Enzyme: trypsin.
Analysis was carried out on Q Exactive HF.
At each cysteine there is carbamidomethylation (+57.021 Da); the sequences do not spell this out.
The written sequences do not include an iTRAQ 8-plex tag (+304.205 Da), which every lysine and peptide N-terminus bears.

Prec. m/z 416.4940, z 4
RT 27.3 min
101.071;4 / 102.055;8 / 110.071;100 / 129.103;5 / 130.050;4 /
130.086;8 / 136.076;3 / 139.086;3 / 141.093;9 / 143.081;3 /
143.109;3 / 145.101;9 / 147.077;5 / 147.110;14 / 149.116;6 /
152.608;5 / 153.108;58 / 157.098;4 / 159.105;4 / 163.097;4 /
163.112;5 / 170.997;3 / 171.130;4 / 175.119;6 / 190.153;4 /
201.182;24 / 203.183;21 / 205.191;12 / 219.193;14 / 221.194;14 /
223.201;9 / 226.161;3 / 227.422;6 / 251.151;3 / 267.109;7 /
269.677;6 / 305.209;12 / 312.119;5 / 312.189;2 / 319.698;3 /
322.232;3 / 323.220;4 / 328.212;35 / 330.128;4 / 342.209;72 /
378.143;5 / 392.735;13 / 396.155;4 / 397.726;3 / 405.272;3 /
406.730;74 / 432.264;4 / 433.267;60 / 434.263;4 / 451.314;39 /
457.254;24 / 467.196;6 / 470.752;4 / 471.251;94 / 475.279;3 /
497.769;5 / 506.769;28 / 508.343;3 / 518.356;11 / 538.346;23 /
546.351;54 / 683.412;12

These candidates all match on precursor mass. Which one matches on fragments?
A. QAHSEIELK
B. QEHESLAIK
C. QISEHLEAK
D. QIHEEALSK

Option D. b and y ions with a match: 3 for A, 3 for B, 4 for C and 11 for D.

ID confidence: 0.99
Fragment matches: [(101.07, "immonium Q"), (102.06, "immonium E"), (110.07, "immonium H"), (226.16, "y1++"), (251.15, "IH internal"), (267.11, "HE internal"), (269.68, "y2++"), (305.21, "cleaved tag"), (312.12, "EEA-H2O internal"), (330.13, "EEA internal"), (342.21, "b3++"), (397.73, "b4-H2O++"), (405.27, "a1"), (406.73, "b4++"), (433.27, "b1"), (451.31, "y1"), (471.25, "b5++"), (497.77, "b6-H2O++"), (506.77, "b6++"), (518.36, "a2"), (538.35, "y2"), (546.35, "b2"), (683.41, "b3")]